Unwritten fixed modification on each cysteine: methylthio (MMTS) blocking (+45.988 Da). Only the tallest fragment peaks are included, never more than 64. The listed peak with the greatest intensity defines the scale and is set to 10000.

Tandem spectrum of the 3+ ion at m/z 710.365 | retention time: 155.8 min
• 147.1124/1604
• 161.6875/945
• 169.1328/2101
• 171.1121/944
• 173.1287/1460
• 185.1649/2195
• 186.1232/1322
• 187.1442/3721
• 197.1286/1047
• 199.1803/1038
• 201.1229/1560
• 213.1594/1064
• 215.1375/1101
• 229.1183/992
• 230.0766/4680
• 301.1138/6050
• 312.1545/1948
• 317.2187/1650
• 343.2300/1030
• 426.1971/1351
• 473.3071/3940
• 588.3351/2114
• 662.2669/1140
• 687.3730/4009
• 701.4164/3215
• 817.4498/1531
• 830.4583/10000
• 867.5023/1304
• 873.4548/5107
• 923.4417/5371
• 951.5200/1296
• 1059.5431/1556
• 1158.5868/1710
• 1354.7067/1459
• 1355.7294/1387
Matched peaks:
147.1124 → y(1) +K
317.2187 → y(3) +GI
473.3071 → y(5) +GV
588.3351 → y(6) +D
701.4164 → y(7) +I
830.4583 → y(8) +E
1158.5868 → y(11) +DNV
1354.7067 → y(13) +PV
230.0766 → b(2) +ND
301.1138 → b(3) +A
169.1328 → internal PV-CO
171.1121 → internal AV
197.1286 → internal PV
201.1229 → internal VE-CO
229.1183 → internal VE
312.1545 → internal PVD
426.1971 → internal PVDN
Candidates:
  NDAVDFLPVDNVEIDGVGIK (high, 99%)
Modifications: none
Cleavages seen: 10 of 19
Source protein: Heme-responsive zinc finger transcription factor HAP1 (HAP1, P0CE41)
Residues: 1455-1474
Precursor neutral mass: 2128.073 Da
Order not shown by the fragments: N1-D2, V4-L7, P8-V9, D10-V12, G16-V17, G18-I19

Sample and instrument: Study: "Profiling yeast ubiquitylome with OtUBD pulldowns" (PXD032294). Sampled organism(s): Saccharomyces cerevisiae. Sample details: material: whole cell lysate, affinity pulldown eluate; medium: YPD; time: mid-exponential phase. The sample was digested using trypsin. Data acquired on Q Exactive.